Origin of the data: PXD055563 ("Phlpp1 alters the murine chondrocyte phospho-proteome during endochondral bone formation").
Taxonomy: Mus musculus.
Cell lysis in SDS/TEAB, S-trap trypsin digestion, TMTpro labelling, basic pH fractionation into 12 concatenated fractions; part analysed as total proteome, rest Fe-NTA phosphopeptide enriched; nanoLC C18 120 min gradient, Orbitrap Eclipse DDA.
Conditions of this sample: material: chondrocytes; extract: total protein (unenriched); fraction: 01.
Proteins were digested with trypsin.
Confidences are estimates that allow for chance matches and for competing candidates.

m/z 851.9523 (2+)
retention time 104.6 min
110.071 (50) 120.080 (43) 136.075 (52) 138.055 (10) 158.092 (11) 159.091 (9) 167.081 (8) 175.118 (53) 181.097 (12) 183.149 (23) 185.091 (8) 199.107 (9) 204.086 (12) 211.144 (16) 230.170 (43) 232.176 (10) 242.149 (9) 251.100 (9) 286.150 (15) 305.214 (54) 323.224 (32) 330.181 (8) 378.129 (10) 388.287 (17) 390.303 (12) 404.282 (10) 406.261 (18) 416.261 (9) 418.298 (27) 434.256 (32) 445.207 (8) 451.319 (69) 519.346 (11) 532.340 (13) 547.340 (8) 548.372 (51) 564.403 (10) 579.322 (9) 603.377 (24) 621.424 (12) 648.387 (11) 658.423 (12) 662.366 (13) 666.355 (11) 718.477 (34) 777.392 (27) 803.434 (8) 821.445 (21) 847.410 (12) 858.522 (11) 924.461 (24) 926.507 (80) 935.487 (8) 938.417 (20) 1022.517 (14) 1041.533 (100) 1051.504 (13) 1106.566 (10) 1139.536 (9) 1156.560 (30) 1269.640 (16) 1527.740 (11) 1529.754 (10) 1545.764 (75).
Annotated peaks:
175.118	y1
416.261	y3
579.322	y4
666.355	y5
926.507	y7
1041.533	y8
1156.560	y9
1269.640	y10
434.256	b1
547.340	b2
662.366	b3
777.392	b4
924.461	b5
158.092	y1-NH3
286.150	y2-NH3
1139.536	y9-NH3
1106.566	b7-H2O
406.261	a1
519.346	a2
242.149	int. LQ
251.100	int. SY
378.129	int. N(+0.98)DF
120.080	F immonium
136.075	Y immonium
305.214	cleaved tag
Proposed peptides:
#1 (+304.21)-ELN(+0.98)DFISYLQR	99%
Mods: a TMTpro tag on the N-terminus and deamidation on N3
Molecular formula: C71[13C]7H120N16[15N]2O24
Error: +0.1 ppm
Intensity explained: 47%
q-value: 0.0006
Protein match: Protein disulfide-isomerase A3 (Pdia3, P27773)
Protein's organism: Mus musculus
Residues the ladder does not order: L9-Q10